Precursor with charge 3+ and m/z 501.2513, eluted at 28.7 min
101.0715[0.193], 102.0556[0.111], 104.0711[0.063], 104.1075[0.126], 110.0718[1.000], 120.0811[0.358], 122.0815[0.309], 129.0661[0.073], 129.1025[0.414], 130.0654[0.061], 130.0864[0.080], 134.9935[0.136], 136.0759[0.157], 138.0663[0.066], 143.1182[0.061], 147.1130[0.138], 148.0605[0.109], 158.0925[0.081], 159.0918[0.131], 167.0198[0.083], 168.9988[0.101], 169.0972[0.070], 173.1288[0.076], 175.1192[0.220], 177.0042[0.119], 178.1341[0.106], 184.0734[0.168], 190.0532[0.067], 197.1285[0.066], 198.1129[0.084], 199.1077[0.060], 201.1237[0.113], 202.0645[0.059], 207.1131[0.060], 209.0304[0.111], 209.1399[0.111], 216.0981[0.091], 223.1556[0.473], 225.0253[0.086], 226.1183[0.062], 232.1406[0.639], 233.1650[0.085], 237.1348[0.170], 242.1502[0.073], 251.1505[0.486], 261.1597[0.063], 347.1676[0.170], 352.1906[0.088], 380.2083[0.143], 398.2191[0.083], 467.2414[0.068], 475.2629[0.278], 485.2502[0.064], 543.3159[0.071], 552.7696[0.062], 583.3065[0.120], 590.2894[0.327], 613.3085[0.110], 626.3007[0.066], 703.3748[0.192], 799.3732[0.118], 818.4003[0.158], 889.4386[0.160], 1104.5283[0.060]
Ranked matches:
* HLFSQADLDKDGR (99%)
PTMs: none
Molecular formula: C64H100N20O22
Precursor error: -0.0 ppm
Intensity explained: 59%
Bond coverage: 11 of 12
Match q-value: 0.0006
Precursor neutral mass: 1500.732 Da
Interpreted peaks: H immonium = 110.0718, y2 = 232.1406, b2 = 251.1505, a2 = 223.1556, F immonium = 120.0811, y5 = 590.2894, y4 = 475.2629, y1 = 175.1192, Q immonium = 101.0715, y6 = 703.3748, y3 = 347.1676, y8 = 889.4386, y7 = 818.4003, b3-H2O = 380.2083, b7 = 799.3732, b5 = 613.3085, int. SQ = 216.0981, y6++ = 352.1906, int. LF-CO = 233.1650, b3 = 398.2191, y1-NH3 = 158.0925, b4-H2O = 467.2414, y11++ = 626.3007, b4 = 485.2502, int. LF = 261.1597, y10++ = 552.7696, y10 = 1104.5283

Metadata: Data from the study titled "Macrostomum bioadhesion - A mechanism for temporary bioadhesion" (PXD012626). Species: Macrostomum lignano. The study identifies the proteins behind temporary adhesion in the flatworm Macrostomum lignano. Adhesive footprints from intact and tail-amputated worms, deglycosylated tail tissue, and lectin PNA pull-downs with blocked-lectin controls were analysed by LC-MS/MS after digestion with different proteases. Footprint, tail tissue or PNA pull-down proteins reduced (DTT), alkylated (iodoacetamide), digested with trypsin, chymotrypsin, V8, LysC or LysN, ZipTip C18 cleanup; nano-HPLC C18 column coupled to Q Exactive. The peptides come from proteins digested with trypsin. Acquisition: HCD on Q Exactive.